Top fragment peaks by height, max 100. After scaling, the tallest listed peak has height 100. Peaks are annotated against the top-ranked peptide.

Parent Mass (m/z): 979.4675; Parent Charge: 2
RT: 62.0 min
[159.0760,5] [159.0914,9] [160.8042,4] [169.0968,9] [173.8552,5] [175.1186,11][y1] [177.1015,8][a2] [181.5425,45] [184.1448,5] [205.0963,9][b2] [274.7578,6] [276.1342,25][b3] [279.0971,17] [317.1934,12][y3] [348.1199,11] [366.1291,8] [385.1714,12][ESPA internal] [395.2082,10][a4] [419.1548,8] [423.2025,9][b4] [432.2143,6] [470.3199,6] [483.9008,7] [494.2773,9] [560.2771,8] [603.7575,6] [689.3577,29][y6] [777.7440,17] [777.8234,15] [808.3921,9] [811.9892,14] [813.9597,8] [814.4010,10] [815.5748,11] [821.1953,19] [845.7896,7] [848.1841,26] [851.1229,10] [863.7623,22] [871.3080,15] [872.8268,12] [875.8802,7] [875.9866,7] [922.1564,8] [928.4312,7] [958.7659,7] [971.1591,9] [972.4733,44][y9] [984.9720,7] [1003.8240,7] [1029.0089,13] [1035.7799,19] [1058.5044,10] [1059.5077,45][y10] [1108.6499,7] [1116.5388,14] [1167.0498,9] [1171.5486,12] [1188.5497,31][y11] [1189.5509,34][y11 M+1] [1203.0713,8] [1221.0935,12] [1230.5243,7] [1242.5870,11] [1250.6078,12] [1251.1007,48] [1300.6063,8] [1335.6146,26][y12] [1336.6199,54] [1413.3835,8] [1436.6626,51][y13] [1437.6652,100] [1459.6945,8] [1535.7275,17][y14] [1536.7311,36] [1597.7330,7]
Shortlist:
- GFAFVTFESPADAK(+58.01)DAAR - 75%
Measured neutral mass: 1956.920 Da

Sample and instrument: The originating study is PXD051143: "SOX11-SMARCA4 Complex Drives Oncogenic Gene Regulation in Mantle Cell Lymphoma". Biological source: Homo sapiens. The sample: strain: JVM2; material: nuclear protein extract; genotype: BioID2-SOX11 fusion; treatment: doxycycline 0.1 ug/mL and biotin 50 uM; time: 24 h; extract: streptavidin pull-down of biotinylated proteins. The sample was digested using trypsin. Spectra from Orbitrap Fusion Lumos, fragmentation method HCD.